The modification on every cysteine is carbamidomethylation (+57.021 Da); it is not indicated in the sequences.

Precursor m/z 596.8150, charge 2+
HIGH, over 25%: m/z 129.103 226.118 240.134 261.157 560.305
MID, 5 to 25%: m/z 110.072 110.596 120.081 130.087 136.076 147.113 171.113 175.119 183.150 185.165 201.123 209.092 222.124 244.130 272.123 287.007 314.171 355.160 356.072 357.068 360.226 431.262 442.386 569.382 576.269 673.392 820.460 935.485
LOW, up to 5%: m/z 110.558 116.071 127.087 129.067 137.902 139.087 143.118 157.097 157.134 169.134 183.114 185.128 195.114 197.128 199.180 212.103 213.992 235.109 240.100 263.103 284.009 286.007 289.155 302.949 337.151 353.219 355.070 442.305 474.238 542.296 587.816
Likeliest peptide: EKDFLEAVNK [high]
Annotated peaks: 120.081 (imm. F) | 129.103 (y1-H2O) | 130.087 (y1-NH3) | 143.118 (internal-AV-CO) | 147.113 (y1) | 171.113 (internal-AV) | 235.109 (internal-DF-CO) | 240.134 (b2-H2O) | 244.130 (y2-NH3) | 261.157 (y2) | 263.103 (internal-DF) | 314.171 (internal-LEA) | 355.160 (b3-H2O) | 360.226 (y3) | 431.262 (y4) | 542.296 (y5-H2O) | 560.305 (y5) | 587.816 (p-H2O²⁺) | 673.392 (y6) | 820.460 (y7) | 935.485 (y8)

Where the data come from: The biological material was derived from Homo sapiens. The peptide ions were fragmented by HCD.